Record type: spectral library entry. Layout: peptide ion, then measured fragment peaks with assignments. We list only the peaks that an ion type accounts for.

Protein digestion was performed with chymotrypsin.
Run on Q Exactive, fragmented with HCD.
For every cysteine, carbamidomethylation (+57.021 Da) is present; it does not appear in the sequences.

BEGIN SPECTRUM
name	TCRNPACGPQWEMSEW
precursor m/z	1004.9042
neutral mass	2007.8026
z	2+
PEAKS
[159.091,44.7] immonium W;
[189.086,10.1] SE-CO internal;
[199.071,12.7] SE-H2O internal;
[205.096,64.2] y1;
[217.081,32.8] SE internal;
[226.117,16.0] PQ internal;
[262.085,8.7] b2;
[283.139,14.6] NPA internal;
[316.128,100.0] y2-H2O;
[330.110,32.4] EMS-H2O internal;
[334.138,15.4] y2;
[348.121,19.0] EMS internal;
[403.159,11.4] y3-H2O;
[418.185,36.1] b3;
[421.170,13.9] y3;
[443.169,11.9] NPAC internal;
[447.167,9.5] WEM internal;
[477.162,7.5] EMSE internal;
[504.234,13.1] a4;
[532.228,85.0] b4;
[534.198,9.5] y4-H2O;
[541.239,11.4] PQWE internal;
[552.209,15.3] y4;
[571.743,22.0] b10++;
[629.275,11.4] b5;
[656.271,8.8] b11-NH3++;
[663.242,10.5] y5-H2O;
[664.782,28.2] b11++;
[672.325,24.1] a6;
[700.317,97.6] b6;
[720.794,11.6] b12-NH3++;
[729.302,53.0] b12++;
[794.823,12.6] b13++;
[829.333,8.4] b14-H2O++;
[832.352,20.9] a7;
[860.347,94.7] b7;
[867.332,9.3] y6;
[917.368,52.6] b8;
[945.370,7.7] y15-H2O++;
[1092.439,9.5] y8;
[1114.484,21.7] a10;
[1142.479,90.1] b10;
[1149.463,9.8] y9;
[1300.562,29.1] a11;
[1328.557,52.7] b11;
[1429.605,17.1] a12;
[1457.600,71.2] b12;
[1477.585,12.2] y12;
[1560.650,11.6] a13;
[1588.642,35.4] b13;
[1647.682,8.5] a14;
[1675.673,16.3] b14
END SPECTRUM
Estimated probability: 0.99

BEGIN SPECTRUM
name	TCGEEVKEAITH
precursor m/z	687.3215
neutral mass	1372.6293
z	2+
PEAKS
[133.043,4.6] immonium C(cam);
[156.077,100.0] y1;
[234.090,10.0] a2;
[239.113,15.9] y2-H2O;
[257.124,50.3] y2;
[262.085,34.9] b2;
[319.106,11.5] b3;
[347.103,3.8] CGE internal;
[370.208,8.2] y3;
[441.247,8.0] y4;
[448.151,8.4] b4;
[476.145,3.7] CGEE internal;
[556.785,14.7] y10++;
[559.180,4.7] b5-H2O;
[570.290,10.2] y5;
[577.194,11.9] b5;
[627.790,6.4] y11-H2O++;
[636.799,20.7] y11++;
[658.252,3.8] b6-H2O;
[676.264,8.3] b6;
[678.317,15.9] precursor-H2O++;
[698.384,27.2] y6;
[797.448,14.8] y7;
[926.492,15.4] y8;
[933.401,9.0] b8;
[1004.430,20.4] b9;
[1089.529,4.1] a10;
[1094.534,3.8] y10-H2O;
[1112.560,47.4] y10;
[1117.515,16.3] b10;
[1218.567,13.8] b11
END SPECTRUM
Estimated probability: 0.99